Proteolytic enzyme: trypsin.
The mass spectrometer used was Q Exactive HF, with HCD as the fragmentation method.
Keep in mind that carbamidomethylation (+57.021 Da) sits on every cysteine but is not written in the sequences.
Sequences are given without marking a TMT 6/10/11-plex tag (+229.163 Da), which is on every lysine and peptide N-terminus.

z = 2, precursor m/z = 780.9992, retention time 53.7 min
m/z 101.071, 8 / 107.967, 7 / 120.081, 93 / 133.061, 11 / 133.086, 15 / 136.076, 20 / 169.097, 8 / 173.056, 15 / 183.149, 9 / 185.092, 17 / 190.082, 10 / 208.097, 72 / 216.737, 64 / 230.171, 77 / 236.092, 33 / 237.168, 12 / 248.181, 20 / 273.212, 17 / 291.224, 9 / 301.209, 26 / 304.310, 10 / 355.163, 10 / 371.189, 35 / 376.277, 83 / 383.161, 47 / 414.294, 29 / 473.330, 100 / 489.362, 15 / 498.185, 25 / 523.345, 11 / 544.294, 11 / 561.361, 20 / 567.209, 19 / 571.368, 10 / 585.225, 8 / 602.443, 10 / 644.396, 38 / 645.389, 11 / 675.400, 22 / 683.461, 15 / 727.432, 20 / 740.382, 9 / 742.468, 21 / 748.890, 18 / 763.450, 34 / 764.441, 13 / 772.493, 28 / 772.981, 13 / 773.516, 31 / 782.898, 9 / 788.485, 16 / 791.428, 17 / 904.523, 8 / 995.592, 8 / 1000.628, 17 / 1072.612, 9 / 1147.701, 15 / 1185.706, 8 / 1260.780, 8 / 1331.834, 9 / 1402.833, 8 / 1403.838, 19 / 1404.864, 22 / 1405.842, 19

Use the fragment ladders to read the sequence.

The precursor appears at m/z 780.9992 with charge 2+; its neutral mass is 1559.984 Da.

For the y series, read from the C-terminus and start from water plus a proton (19.018):
y1 376.277: +357.259 = K(+229.16)
y2 489.362: +113.085 = L/I
y3 602.443: +113.081 = L/I
y5 773.516: +171.073 = a gap consistent with G + N
y7 1000.628: +227.112 = a gap consistent with L/I + N, or Q + V
y8 1147.701: +147.073 = F
y9 1260.780: +113.079 = L/I
From the last y ion to the intact peptide (MH+): 300.21 = A with the terminal +229.16

Start at 1.007 (a proton) and follow the b series from the N-terminus:
b1 301.209: +300.202 = A with the terminal +229.16
b2 414.294: +113.085 = L/I
b3 561.361: +147.067 = F
b4 675.400: +114.039 = N
b5 788.485: +113.085 = L/I
b ion 1185.706: +397.221 = an unresolved gap
From the last b ion up to MH+ less water: 357.27 = K(+229.16)

These steps get as far as ALFNL[171.073 Da]LLK, leaving the gaps open. L is written for L/I.

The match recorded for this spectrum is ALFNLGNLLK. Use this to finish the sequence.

171.073 = GN (calculated 171.064)
Calculated mass 1559.980 Da; observed 1559.984 Da.

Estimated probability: 0.99
Peak assignments:
* 376.277 = y1+
* 489.362 = y2+
* 602.443 = y3+
* 773.516 = y5+
* 1000.628 = y7+
* 1147.701 = y8+
* 1260.780 = y9+
* 301.209 = b1+
* 414.294 = b2+
* 561.361 = b3+
* 675.400 = b4+
* 788.485 = b5+
* 1185.706 = b9+
* 273.212 = a1+
* 772.493 = precursor-NH3++
* 120.081 = Imm-F
* 230.171 = intact tag